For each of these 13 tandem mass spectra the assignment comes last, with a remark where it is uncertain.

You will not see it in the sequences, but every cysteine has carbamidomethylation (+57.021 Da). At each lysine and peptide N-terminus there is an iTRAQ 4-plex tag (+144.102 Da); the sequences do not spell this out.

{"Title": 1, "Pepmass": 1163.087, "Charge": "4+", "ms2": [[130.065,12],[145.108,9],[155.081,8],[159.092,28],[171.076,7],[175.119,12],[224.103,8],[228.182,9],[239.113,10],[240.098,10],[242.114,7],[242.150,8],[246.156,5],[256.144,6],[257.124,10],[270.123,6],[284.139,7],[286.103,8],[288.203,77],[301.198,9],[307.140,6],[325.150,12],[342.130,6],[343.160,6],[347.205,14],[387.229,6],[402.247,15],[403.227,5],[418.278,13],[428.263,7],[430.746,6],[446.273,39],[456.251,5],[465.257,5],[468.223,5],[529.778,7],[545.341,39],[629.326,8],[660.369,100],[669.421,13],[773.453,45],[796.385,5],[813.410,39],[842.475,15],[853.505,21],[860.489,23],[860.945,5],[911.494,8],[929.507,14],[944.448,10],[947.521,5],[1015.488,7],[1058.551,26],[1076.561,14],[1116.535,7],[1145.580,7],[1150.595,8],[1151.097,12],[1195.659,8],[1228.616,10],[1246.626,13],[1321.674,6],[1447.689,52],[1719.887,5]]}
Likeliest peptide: TTVVDLSSESTLQQWSTPGSTPSPWLKPSFTAMPSPEDLR (99%)
Source protein: Protein MENT (Ment, Q569E4)
Labelled peaks: 175.119 (y1), 288.203 (y2), 403.227 (y3), 629.326 (y5), 813.410 (y7), 944.448 (y8), 1015.488 (y9), 1116.535 (y10), 1447.689 (y13), 1719.887 (y14), 1058.551 (y17²⁺), 1150.595 (y19²⁺), 1321.674 (y23²⁺), 246.156 (b1), 347.205 (b2), 446.273 (b3), 545.341 (b4), 660.369 (b5), 773.453 (b6), 860.489 (b7), 947.521 (b8), 1076.561 (b9), 796.385 (y7-NH3), 428.263 (b3-H2O), 842.475 (b7-H2O), 929.507 (b8-H2O), 1145.580 (b10-H2O), 1246.626 (b11-H2O), 418.278 (a3), 155.081 (PG internal), 224.103 (PGS-H2O internal), 242.114 (PGS internal), 242.150 (LQ internal), 256.144 (PW-CO internal), 257.124 (QQ internal), 284.139 (PW internal), 342.130 (PED internal), 343.160 (STPG internal), 468.223 (PSPW internal), 669.421 (PWLK internal), 853.505 (PSPWLK internal), 159.092 (Imm-W), 145.108 (whole tag), 1151.097 (y19²⁺+i)

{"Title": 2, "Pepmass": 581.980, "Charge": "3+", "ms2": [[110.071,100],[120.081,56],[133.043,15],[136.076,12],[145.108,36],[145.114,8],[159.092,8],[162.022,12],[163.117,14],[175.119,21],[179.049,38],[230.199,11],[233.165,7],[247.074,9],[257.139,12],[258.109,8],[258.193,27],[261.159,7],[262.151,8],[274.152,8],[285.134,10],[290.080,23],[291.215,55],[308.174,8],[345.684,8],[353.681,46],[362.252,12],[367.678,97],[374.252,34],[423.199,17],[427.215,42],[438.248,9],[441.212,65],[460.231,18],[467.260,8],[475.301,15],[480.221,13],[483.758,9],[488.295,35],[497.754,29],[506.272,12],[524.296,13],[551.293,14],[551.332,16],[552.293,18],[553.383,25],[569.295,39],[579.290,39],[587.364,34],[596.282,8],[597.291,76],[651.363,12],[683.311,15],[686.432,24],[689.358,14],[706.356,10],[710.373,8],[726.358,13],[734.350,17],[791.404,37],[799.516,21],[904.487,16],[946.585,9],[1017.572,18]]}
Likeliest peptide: EWHHFLVVNM[+15.9949]K (99%)
Labelled peaks: 291.215 (y1), 438.248 (y2), 552.293 (y3), 651.363 (y4), 274.152 (b1), 460.231 (b2), 597.291 (b3), 734.350 (b4), 367.678 (b4²⁺), 441.212 (b5²⁺), 497.754 (b6²⁺), 374.252 (y2-CH4SO), 488.295 (y3-CH4SO), 587.364 (y4-CH4SO), 686.432 (y5-CH4SO), 799.516 (y6-CH4SO), 946.585 (y7-CH4SO), 569.295 (a3), 706.356 (a4), 233.165 (FL-CO internal), 257.139 (HF-CO internal), 261.159 (FL internal), 285.134 (HF internal), 110.071 (Imm-H), 120.081 (Imm-F), 159.092 (Imm-W), 145.108 (whole tag)

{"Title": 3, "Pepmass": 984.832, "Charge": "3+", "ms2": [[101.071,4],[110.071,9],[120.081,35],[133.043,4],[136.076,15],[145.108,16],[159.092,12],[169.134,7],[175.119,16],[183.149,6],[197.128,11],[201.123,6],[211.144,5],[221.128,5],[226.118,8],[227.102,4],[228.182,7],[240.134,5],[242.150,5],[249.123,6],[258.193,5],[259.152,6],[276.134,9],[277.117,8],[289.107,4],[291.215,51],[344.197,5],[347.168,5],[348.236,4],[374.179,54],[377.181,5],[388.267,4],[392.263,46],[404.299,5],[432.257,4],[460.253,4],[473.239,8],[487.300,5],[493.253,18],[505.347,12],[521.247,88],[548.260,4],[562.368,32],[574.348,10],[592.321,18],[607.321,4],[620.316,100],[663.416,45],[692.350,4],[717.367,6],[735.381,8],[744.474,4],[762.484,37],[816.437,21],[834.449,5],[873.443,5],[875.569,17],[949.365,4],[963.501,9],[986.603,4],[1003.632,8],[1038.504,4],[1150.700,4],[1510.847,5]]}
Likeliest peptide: NDFVPVFESSSNSM[+15.9949]TFQIVTGLTK (99%)
Source protein: CUB and zona pellucida-like domain-containing protein 1 (Cuzd1, P70412)
Labelled peaks: 291.215 (y1), 392.263 (y2), 505.347 (y3), 562.368 (y4), 663.416 (y5), 762.484 (y6), 875.569 (y7), 1003.632 (y8), 1150.700 (y9), 259.152 (b1), 374.179 (b2), 521.247 (b3), 620.316 (b4), 717.367 (b5), 816.437 (b6), 963.501 (b7), 744.474 (y6-H2O), 986.603 (y8-NH3), 493.253 (a3), 592.321 (a4), 169.134 (VP-CO internal), 197.128 (VP internal), 201.123 (VT internal), 221.128 (TF-CO internal), 242.150 (QI internal), 249.123 (TF internal), 276.134 (FQ internal), 277.117 (FE internal), 344.197 (FVP internal), 377.181 (TFQ internal), 473.239 (PVFE internal), 101.071 (Imm-Q), 120.081 (Imm-F), 145.108 (whole tag)

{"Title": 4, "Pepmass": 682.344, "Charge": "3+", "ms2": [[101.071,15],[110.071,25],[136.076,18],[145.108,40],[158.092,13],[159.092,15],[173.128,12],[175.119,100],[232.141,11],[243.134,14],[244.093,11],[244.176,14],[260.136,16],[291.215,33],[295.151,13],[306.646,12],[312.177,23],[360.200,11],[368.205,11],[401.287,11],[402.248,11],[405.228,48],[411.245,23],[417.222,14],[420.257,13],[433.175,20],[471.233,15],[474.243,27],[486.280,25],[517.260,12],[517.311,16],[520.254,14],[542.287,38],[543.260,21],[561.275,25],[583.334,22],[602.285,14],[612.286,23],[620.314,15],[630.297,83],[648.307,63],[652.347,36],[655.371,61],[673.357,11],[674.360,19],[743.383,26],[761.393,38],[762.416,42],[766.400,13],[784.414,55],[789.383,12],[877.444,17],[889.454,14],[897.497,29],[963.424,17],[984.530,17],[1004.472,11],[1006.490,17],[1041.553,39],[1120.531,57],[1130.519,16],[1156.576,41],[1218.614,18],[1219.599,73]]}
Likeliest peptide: SQGGSSLQDGSLELMVHR (99%)
Source protein: Lysosomal alpha-mannosidase (Man2b1, O09159)
Labelled peaks: 175.119 (y1), 312.177 (y2), 411.245 (y3), 542.287 (y4), 655.371 (y5), 784.414 (y6), 897.497 (y7), 984.530 (y8), 1041.553 (y9), 1156.576 (y10), 232.141 (b1), 360.200 (b2), 417.222 (b3), 474.243 (b4), 561.275 (b5), 648.307 (b6), 761.393 (b7), 889.454 (b8), 1004.472 (b9), 158.092 (y1-NH3), 295.151 (y2-NH3), 766.400 (y6-H2O), 543.260 (b5-H2O), 630.297 (b6-H2O), 743.383 (b7-H2O), 1130.519 (b11-H2O), 620.314 (a6), 243.134 (LE internal), 244.093 (QD internal), 101.071 (Imm-Q), 110.071 (Imm-H), 145.108 (whole tag)

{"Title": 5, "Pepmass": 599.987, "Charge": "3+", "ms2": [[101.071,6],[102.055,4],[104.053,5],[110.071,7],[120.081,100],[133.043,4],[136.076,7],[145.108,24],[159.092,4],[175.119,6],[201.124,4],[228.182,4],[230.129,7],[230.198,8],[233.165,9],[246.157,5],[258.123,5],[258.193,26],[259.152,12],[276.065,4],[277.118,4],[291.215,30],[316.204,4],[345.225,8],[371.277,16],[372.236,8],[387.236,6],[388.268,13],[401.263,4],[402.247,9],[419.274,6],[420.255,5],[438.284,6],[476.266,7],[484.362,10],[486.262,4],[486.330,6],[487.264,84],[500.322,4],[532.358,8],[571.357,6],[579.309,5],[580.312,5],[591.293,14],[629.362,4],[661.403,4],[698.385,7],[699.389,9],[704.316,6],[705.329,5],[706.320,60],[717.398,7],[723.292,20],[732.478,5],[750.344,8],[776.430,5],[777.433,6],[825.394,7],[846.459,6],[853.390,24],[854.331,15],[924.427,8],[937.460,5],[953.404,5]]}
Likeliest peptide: MDMSNMVLSLIQK (90%)
Labelled peaks: 291.215 (y1), 419.274 (y2), 532.358 (y3), 732.478 (y5), 723.292 (b5), 854.331 (b6), 953.404 (b7), 401.263 (y2-H2O), 402.247 (y2-NH3), 101.071 (Imm-Q), 104.053 (Imm-M), 145.108 (whole tag)

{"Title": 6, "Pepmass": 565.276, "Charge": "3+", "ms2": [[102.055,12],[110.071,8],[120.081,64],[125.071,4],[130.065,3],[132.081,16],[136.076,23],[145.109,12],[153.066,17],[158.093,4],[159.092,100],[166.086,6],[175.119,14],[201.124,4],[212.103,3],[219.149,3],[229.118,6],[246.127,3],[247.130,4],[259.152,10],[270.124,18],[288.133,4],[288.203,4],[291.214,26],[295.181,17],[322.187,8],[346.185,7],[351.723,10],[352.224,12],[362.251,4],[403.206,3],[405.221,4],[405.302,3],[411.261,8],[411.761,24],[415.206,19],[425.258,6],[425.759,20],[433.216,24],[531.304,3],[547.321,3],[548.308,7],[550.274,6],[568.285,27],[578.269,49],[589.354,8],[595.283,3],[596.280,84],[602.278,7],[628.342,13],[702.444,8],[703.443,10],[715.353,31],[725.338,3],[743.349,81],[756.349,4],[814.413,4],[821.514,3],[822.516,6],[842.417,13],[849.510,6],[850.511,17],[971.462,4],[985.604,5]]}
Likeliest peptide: M[+15.9949]YFPGYFPNELR (90%)
Source protein: Izumo sperm-egg fusion protein 4 (Izumo4, D3Z690)
Labelled peaks: 175.119 (y1), 288.203 (y2), 628.342 (y5), 602.278 (b3), 756.349 (b5), 158.093 (y1-NH3), 102.055 (Imm-E), 120.081 (Imm-F), 136.076 (Imm-Y), 145.109 (whole tag)

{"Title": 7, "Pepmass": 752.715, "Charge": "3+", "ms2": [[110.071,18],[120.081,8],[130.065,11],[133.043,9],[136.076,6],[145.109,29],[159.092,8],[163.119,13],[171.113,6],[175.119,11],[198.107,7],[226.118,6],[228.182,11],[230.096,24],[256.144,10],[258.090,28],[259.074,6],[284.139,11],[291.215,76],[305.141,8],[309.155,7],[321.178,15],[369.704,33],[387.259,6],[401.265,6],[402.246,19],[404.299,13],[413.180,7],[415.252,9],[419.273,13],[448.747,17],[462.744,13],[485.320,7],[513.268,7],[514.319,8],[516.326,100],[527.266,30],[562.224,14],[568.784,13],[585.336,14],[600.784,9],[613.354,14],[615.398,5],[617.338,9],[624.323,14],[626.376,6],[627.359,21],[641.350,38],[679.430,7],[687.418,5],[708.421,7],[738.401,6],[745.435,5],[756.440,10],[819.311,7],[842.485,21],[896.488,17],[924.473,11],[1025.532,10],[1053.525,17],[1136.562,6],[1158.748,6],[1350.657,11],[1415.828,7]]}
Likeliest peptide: RNPEPWEM[+15.9949]VDPTQPQK (99%)
Source protein: Normal mucosa of esophagus-specific gene 1 protein (Nmes1, Q810Q5)
Labelled peaks: 291.215 (y1), 419.273 (y2), 516.326 (y3), 745.435 (y5), 842.485 (y6), 415.252 (b2), 641.350 (b4), 321.178 (b4²⁺), 738.401 (b5), 369.704 (b5²⁺), 924.473 (b6), 462.744 (b6²⁺), 1053.525 (b7), 527.266 (b7²⁺), 600.784 (b8²⁺), 401.265 (y2-H2O), 402.246 (y2-NH3), 626.376 (y4-H2O), 627.359 (y4-NH3), 624.323 (b4-NH3), 1136.562 (b8-CH4SO), 1350.657 (b10-CH4SO), 387.259 (a2), 613.354 (a4), 896.488 (a6), 1025.532 (a7), 226.118 (QP internal), 256.144 (PW-CO internal), 284.139 (PW internal), 413.180 (EPW internal), 159.092 (Imm-W), 145.109 (whole tag)

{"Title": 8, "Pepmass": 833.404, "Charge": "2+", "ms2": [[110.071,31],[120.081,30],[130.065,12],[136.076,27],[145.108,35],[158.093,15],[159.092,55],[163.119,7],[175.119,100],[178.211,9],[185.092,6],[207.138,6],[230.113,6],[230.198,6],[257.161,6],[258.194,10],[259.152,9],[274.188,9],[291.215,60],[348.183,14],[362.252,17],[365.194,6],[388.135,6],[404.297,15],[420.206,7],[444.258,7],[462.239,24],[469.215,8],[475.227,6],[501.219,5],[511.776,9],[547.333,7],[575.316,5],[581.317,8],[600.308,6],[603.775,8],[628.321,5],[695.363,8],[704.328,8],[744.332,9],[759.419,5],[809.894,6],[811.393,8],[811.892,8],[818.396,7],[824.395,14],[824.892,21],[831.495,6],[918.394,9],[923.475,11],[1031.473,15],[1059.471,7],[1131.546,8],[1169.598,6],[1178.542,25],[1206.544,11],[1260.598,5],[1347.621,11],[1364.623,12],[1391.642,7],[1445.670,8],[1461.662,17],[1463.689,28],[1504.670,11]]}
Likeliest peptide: no reliable match

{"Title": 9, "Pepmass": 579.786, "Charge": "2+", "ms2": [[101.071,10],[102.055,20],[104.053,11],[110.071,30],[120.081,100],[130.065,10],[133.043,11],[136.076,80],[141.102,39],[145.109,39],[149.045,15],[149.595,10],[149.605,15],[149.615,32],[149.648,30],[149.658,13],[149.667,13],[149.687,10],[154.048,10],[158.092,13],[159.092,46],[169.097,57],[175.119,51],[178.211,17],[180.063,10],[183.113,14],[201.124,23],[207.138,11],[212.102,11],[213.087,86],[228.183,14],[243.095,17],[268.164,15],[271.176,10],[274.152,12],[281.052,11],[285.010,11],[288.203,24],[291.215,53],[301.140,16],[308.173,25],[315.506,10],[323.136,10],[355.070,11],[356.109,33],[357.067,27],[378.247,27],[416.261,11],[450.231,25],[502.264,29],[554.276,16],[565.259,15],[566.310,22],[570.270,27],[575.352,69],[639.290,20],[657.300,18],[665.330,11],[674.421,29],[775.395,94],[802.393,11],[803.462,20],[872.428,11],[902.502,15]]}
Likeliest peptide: unknown

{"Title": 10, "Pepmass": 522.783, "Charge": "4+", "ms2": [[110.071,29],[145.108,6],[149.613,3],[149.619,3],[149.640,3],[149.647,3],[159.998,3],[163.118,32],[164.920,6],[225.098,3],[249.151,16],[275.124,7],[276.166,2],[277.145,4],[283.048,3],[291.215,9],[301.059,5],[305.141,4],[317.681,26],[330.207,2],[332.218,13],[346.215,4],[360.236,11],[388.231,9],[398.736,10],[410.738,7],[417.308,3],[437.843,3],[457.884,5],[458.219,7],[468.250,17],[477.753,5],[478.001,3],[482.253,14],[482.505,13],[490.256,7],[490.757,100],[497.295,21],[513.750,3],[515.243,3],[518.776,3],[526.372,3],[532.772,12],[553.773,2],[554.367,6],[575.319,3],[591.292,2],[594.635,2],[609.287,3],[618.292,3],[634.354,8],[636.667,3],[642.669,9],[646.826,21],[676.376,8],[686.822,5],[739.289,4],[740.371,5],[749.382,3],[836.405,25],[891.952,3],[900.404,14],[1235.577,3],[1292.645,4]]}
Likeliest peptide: no reliable match

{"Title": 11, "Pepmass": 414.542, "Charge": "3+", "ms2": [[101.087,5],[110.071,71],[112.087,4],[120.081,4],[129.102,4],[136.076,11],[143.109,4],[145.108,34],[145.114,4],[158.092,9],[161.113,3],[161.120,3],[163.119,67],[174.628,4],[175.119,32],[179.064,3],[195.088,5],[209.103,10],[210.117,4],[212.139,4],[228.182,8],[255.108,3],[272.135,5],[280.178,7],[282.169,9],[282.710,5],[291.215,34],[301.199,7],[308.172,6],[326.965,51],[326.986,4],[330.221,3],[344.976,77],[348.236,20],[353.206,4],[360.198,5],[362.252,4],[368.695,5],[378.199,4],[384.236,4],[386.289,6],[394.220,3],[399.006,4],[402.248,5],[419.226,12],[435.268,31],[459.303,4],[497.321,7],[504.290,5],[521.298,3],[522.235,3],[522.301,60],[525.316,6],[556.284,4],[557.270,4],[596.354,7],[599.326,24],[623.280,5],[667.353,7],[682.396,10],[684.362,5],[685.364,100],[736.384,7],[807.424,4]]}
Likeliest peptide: unknown

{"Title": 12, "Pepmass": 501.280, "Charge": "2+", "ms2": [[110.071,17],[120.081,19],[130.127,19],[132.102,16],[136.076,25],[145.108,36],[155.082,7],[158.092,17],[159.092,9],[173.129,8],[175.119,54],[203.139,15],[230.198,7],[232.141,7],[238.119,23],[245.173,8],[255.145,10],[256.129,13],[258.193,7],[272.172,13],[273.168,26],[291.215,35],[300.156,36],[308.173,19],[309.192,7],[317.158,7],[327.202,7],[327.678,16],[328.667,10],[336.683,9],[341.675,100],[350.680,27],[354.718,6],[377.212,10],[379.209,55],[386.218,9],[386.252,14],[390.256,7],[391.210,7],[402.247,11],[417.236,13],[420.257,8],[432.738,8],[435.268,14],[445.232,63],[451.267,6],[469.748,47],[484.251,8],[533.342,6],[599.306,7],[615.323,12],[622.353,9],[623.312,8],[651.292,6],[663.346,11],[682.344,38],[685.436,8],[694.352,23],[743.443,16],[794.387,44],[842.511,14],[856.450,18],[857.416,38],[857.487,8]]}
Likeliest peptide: no peptide assigned

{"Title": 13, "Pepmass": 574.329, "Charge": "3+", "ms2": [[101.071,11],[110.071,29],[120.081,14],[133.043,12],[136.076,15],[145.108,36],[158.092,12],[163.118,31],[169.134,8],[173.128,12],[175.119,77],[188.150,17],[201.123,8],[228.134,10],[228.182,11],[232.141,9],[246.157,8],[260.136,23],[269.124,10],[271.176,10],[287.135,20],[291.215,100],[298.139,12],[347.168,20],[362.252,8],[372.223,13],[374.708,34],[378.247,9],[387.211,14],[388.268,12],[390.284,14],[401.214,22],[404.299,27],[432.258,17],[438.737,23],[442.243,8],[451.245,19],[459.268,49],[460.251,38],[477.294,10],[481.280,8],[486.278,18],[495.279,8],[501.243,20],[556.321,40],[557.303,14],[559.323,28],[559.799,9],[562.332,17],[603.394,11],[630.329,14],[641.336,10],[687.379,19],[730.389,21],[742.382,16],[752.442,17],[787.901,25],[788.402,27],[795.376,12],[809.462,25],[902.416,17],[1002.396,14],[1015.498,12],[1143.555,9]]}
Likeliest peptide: SEKDQLEAQLK (80%); alternatively something unlisted (20%)
Labelled peaks: 291.215 (y1), 404.299 (y2), 603.394 (y4), 232.141 (b1), 374.708 (b4²⁺), 438.737 (b5²⁺), 495.279 (b6²⁺), 559.799 (b7²⁺), 486.278 (b6-H2O²⁺), 101.071 (Imm-Q), 145.108 (whole tag)

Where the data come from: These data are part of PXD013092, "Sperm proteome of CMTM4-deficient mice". Organism: Mus musculus. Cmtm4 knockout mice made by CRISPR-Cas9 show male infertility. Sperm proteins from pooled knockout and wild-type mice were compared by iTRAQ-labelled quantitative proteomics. Sample conditions: material: sperm; itraq mix: Cmtm4 knockout and wild type. Digestion was done with trypsin. Acquisition instrument: Q Exactive.